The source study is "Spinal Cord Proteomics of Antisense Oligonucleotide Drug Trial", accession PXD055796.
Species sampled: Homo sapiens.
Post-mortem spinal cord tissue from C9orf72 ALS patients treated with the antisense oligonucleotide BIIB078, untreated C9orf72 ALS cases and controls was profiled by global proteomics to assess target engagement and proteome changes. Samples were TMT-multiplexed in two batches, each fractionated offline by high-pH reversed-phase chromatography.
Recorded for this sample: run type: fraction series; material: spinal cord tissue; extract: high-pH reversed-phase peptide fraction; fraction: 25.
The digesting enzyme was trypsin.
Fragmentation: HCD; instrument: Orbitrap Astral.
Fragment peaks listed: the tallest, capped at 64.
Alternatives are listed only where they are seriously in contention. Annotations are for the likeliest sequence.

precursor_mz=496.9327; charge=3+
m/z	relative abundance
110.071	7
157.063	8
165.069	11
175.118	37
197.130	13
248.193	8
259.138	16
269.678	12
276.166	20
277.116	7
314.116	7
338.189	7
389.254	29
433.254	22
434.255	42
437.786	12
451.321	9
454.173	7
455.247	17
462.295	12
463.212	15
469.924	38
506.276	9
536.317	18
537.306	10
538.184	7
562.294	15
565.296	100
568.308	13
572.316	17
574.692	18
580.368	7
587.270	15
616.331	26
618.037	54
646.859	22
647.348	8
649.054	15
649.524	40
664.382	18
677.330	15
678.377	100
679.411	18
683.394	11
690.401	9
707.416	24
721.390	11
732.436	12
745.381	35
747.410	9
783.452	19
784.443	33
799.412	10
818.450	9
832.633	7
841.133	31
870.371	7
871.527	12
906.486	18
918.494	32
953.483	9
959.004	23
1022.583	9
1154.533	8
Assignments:
m/z 565.296: b2
m/z 678.377: b3
m/z 434.255: b1
m/z 175.118: y1
m/z 389.254: y3
m/z 276.166: y2
m/z 664.382: y5
m/z 536.317: y4
m/z 906.486: y7-H2O
m/z 259.138: y2-NH3
m/z 537.306: a2
m/z 953.483: b5
m/z 747.410: y6-CH4SO
m/z 647.348: y5-NH3
Best candidate: [TMTpro]-EMIM[Oxidation]QFITR 99%
Modifications: a TMTpro tag on the N-terminus and oxidation on M4 | Calculated monoisotopic mass: 1487.7801 Da | Mass error: -2.6 ppm | Backbone bonds with an ion: 8 of 8 | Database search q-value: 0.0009 | Measured neutral mass: 1487.776 Da | Residues the ladder does not order: none